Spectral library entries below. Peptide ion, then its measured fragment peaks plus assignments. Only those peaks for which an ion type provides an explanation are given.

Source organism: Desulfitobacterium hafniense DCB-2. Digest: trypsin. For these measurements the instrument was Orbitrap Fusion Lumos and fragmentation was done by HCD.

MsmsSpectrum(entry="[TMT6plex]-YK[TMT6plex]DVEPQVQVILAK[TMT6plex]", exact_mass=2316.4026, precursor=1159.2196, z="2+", mzs=np.array([226.120, 230.172, 325.190, 376.279, 393.238, 447.317, 453.249, 560.401, 659.882, 673.486, 709.415, 772.557, 773.444, 822.978, 865.526, 936.602, 964.597, 1065.648, 1093.638, 1224.795, 1318.753, 1417.822]), intensities=np.array([27.8, 84.1, 20.6, 34.3, 17.2, 41.7, 21.0, 59.3, 39.1, 21.8, 46.0, 26.8, 23.8, 19.4, 100.0, 17.4, 16.8, 26.5, 71.8, 28.6, 25.6, 21.5]), ion=["int(PQ)", "intact tag", "int(PQV)", "y1", "b1", "y2", "int(PQVQ)", "y3", "b7++", "y4", "b8++", "y5", "b9++", "b10++", "b3", "a4", "b4", "a5", "b5", "y9", "b7", "b8"])
Reliability: 99%